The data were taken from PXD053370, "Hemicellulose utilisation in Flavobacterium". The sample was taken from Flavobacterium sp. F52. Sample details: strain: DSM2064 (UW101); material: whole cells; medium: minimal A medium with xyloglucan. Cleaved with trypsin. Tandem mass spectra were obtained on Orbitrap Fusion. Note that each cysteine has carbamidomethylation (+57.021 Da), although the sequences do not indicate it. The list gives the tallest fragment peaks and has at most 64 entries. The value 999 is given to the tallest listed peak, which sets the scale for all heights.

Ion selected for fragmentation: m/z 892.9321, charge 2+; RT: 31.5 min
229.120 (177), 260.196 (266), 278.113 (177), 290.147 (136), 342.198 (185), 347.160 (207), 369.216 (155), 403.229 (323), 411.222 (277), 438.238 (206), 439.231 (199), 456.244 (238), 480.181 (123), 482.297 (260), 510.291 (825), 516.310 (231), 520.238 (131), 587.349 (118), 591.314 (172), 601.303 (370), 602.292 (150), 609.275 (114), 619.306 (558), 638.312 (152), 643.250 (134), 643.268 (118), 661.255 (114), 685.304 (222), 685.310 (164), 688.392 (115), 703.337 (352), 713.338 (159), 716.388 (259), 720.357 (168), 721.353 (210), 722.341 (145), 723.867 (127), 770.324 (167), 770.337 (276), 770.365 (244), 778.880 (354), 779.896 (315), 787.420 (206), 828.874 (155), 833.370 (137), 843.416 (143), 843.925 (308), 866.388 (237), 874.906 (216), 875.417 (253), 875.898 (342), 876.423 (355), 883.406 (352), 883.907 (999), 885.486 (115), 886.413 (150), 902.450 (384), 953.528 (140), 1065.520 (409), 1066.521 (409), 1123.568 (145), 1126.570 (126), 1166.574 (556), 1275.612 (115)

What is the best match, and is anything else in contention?
EVINYTYDADNNIIK (0.99)

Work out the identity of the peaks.
y2 = 260.196 | y6 = 716.388 | y7 = 787.420 | y8 = 902.450 | y9 = 1065.520 | y10 = 1166.574 | y12++ = 722.341 | y13++ = 778.880 | b2 = 229.120 | b3 = 342.198 | b4 = 456.244 | b5 = 619.306 | b6 = 720.357 | b7 = 883.406 | y12-H2O++ = 713.338 | y13-NH3++ = 770.365 | b4-H2O = 438.238 | b5-H2O = 601.303 | b5-NH3 = 602.292 | b6-NH3 = 703.337 | b7-NH3 = 866.388 | a5 = 591.314 | y9 isotope = 1066.521

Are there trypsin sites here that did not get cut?
None present.

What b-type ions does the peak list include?
b2, b3, b4, b5, b6 and b7.

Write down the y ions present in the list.
y2, y6, y7, y8, y9, y10, y12 and y13.